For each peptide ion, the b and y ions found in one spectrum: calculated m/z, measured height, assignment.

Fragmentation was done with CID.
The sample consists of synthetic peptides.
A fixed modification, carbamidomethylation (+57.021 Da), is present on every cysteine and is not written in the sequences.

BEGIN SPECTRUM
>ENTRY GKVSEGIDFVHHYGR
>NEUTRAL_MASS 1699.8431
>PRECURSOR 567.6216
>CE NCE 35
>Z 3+
758.37 ... 1000 "y13 2+"
708.84 ... 790 "y12 2+"
600.80 ... 240 "y10 2+"
458.23 ... 220 "y7 2+"
558.29 ... 220 "b6"
532.26 ... 150 "y4"
665.32 ... 130 "y11 2+"
669.32 ... 90 "y5"
186.12 ... 80 "b2"
335.16 ... 80 "y5 2+"
786.40 ... 80 "b8"
285.19 ... 70 "b3"
515.75 ... 60 "y8 2+"
395.20 ... 50 "y3"
501.27 ... 40 "b5"
585.30 ... 40 "b11 2+"
763.87 ... 40 "b14 2+"
653.83 ... 30 "b12 2+"
768.39 ... 30 "y6"
1032.54 ... 30 "b10"
372.22 ... 20 "b4"
467.24 ... 20 "b9 2+"
671.37 ... 20 "b7"
735.36 ... 20 "b13 2+"
915.46 ... 20 "y7"
933.47 ... 20 "b9"
232.14 ... 10 "y2"
266.63 ... 10 "y4 2+"
384.70 ... 10 "y6 2+"
516.77 ... 10 "b10 2+"
1030.49 ... 10 "y8"
END SPECTRUM

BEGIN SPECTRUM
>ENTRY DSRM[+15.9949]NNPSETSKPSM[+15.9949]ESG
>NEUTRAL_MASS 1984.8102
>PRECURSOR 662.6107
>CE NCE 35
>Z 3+
912.38 ... 1000 "b16 2+"
623.23 ... 765 "y6"
682.30 ... 741 "b12 2+"
847.86 ... 447 "b15 2+"
574.74 ... 400 "b10 2+"
618.25 ... 388 "b11 2+"
524.21 ... 377 "b9 2+"
734.29 ... 318 "b6"
626.77 ... 282 "y12 2+"
939.41 ... 247 "y9"
459.69 ... 235 "b8 2+"
838.36 ... 223 "y8"
683.79 ... 188 "y13 2+"
751.33 ... 165 "y7"
620.25 ... 82 "b5"
1047.42 ... 82 "b9"
1068.45 ... 71 "y10"
1235.50 ... 71 "b11"
416.17 ... 59 "b7 2+"
470.21 ... 59 "y9 2+"
774.34 ... 47 "b14 2+"
292.11 ... 35 "y3"
367.65 ... 35 "b6 2+"
506.20 ... 35 "b4"
918.37 ... 35 "b8"
359.17 ... 24 "b3"
419.68 ... 24 "y8 2+"
526.18 ... 24 "y5"
534.73 ... 24 "y10 2+"
1148.46 ... 24 "b10"
376.17 ... 12 "y7 2+"
439.15 ... 12 "y4"
740.81 ... 12 "y14 2+"
831.34 ... 12 "b7"
892.38 ... 12 "y16 2+"
1252.54 ... 12 "y12"
END SPECTRUM

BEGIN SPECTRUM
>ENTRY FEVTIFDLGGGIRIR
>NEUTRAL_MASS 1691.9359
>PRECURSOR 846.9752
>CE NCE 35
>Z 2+
708.92 ... 1000 "y13 2+"
421.27 ... 827 "y8 2+"
841.54 ... 316 "y8"
376.19 ... 204 "b3"
728.45 ... 204 "y7"
277.12 ... 194 "b2"
477.23 ... 153 "b4"
659.39 ... 153 "y12 2+"
1103.63 ... 143 "y10"
956.56 ... 133 "y9"
1518.83 ... 122 "b14"
608.86 ... 112 "y11 2+"
773.44 ... 112 "y14 2+"
552.32 ... 102 "y10 2+"
590.32 ... 92 "b5"
671.43 ... 92 "y6"
1405.75 ... 92 "b13"
444.30 ... 71 "y3"
288.20 ... 61 "y2"
759.92 ... 61 "b14 2+"
614.41 ... 51 "y5"
737.39 ... 51 "b6"
1216.72 ... 51 "y11"
703.38 ... 41 "b13 2+"
1249.65 ... 41 "b12"
1317.76 ... 41 "y12"
478.79 ... 31 "y9 2+"
557.39 ... 31 "y4"
852.41 ... 31 "b7"
965.50 ... 31 "b8"
1022.52 ... 31 "b9"
1079.54 ... 31 "b10"
1136.56 ... 20 "b11"
1416.83 ... 10 "y13"
1545.87 ... 10 "y14"
END SPECTRUM

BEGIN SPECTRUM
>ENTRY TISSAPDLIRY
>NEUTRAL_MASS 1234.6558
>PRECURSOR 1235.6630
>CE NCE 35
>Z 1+
564.35 ... 1000 "y4"
1054.59 ... 484 "b10"
776.43 ... 141 "y6"
847.47 ... 141 "y7"
934.50 ... 94 "y8"
1021.53 ... 78 "y9"
1134.62 ... 47 "y10"
451.27 ... 31 "y3"
679.38 ... 16 "y5"
785.40 ... 16 "b8"
898.49 ... 16 "b9"
END SPECTRUM

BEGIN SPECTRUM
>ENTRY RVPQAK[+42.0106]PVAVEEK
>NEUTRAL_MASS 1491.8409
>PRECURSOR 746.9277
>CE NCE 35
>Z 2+
722.43 ... 1000 "b6"
1217.70 ... 750 "b11"
1088.66 ... 620 "b10"
771.42 ... 520 "y7"
989.59 ... 480 "b9"
918.55 ... 390 "b8"
1346.74 ... 360 "b12"
495.30 ... 320 "b9 2+"
575.30 ... 250 "y5"
544.83 ... 220 "b10 2+"
276.16 ... 180 "y2"
504.27 ... 180 "y4"
405.20 ... 120 "y3"
552.33 ... 120 "b5"
1237.68 ... 120 "y11"
459.78 ... 100 "b8 2+"
481.29 ... 70 "b4"
609.35 ... 70 "b11 2+"
619.34 ... 60 "y11 2+"
674.37 ... 60 "y6"
941.53 ... 60 "y8"
256.18 ... 40 "b2"
1012.57 ... 40 "y9"
361.72 ... 30 "b6 2+"
410.25 ... 30 "b7 2+"
673.88 ... 30 "b12 2+"
819.48 ... 30 "b7"
1336.75 ... 30 "y12"
570.82 ... 20 "y10 2+"
668.88 ... 20 "y12 2+"
353.23 ... 10 "b3"
END SPECTRUM

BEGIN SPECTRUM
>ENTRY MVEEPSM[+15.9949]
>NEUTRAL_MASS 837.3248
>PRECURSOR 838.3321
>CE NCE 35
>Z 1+
350.14 ... 1000 "y3"
479.18 ... 100 "y4"
673.29 ... 80 "b6"
608.22 ... 70 "y5"
253.09 ... 60 "y2"
489.20 ... 60 "b4"
586.25 ... 20 "b5"
END SPECTRUM

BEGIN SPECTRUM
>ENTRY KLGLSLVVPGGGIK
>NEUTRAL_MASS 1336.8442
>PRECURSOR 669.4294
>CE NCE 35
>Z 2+
528.31 ... 1000 "y6"
926.57 ... 720 "y10"
810.54 ... 550 "b8"
627.38 ... 540 "y7"
1096.67 ... 500 "y12"
726.45 ... 480 "y8"
839.53 ... 350 "y9"
1209.76 ... 280 "y13"
711.48 ... 230 "b7"
612.41 ... 210 "b6"
1191.75 ... 170 "b13"
412.29 ... 130 "b4"
1078.66 ... 120 "b12"
499.32 ... 90 "b5"
1039.65 ... 90 "y11"
596.38 ... 70 "b13 2+"
605.38 ... 70 "y13 2+"
539.83 ... 60 "b12 2+"
511.32 ... 50 "b11 2+"
242.19 ... 40 "b2"
431.26 ... 40 "y5"
374.24 ... 30 "y4"
482.81 ... 30 "b10 2+"
548.84 ... 30 "y12 2+"
907.60 ... 30 "b9"
299.21 ... 20 "b3"
317.22 ... 20 "y3"
454.30 ... 20 "b9 2+"
520.33 ... 20 "y11 2+"
964.62 ... 20 "b10"
1021.64 ... 20 "b11"
260.20 ... 10 "y2"
END SPECTRUM

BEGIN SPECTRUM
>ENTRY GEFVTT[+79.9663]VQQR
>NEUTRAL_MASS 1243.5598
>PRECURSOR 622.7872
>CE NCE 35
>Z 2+
431.24 ... 1000 "y3"
812.37 ... 480 "y6"
529.76 ... 400 "y8 2+"
530.30 ... 270 "y4"
594.28 ... 260 "y9 2+"
334.14 ... 210 "b3"
711.32 ... 210 "y5"
303.18 ... 170 "y2"
433.21 ... 160 "b4"
534.26 ... 160 "b5"
911.43 ... 130 "y7"
814.34 ... 90 "b7"
175.12 ... 50 "y1"
715.27 ... 50 "b6"
942.40 ... 50 "b8"
1070.46 ... 50 "b9"
456.22 ... 30 "y7 2+"
406.69 ... 20 "y6 2+"
1058.50 ... 20 "y8"
187.07 ... 10 "b2"
356.16 ... 10 "y5 2+"
END SPECTRUM

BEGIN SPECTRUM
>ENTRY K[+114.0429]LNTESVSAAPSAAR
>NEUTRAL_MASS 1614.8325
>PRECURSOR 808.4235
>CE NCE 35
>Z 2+
501.28 ... 1000 "y5"
730.38 ... 680 "y8"
1115.57 ... 590 "b10"
572.32 ... 540 "y6"
916.48 ... 520 "y10"
1260.62 ... 400 "y13"
886.46 ... 270 "b7"
1044.53 ... 250 "b9"
643.35 ... 230 "y7"
1045.53 ... 230 "y11"
700.36 ... 220 "b5"
1146.57 ... 210 "y12"
829.45 ... 190 "y9"
356.23 ... 110 "b2"
973.49 ... 100 "b8"
470.27 ... 90 "b3"
787.39 ... 90 "b6"
573.79 ... 80 "y12 2+"
571.32 ... 70 "b4"
1441.73 ... 40 "b14"
1370.69 ... 30 "b13"
246.16 ... 20 "y2"
404.23 ... 20 "y4"
1212.62 ... 20 "b11"
1373.70 ... 20 "y14"
317.19 ... 10 "y3"
650.33 ... 10 "b12 2+"
1299.65 ... 10 "b12"
END SPECTRUM

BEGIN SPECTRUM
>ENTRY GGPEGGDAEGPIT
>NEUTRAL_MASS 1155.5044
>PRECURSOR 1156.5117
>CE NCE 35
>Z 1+
1037.45 ... 1000 "b12"
770.30 ... 330 "b9"
1042.47 ... 240 "y11"
827.32 ... 200 "b10"
816.37 ... 110 "y9"
570.22 ... 70 "b7"
641.25 ... 70 "b8"
587.30 ... 60 "y6"
455.19 ... 20 "b6"
516.27 ... 20 "y5"
759.35 ... 20 "y8"
924.37 ... 20 "b11"
387.22 ... 10 "y4"
398.17 ... 10 "b5"
702.33 ... 10 "y7"
1099.49 ... 10 "y12"
END SPECTRUM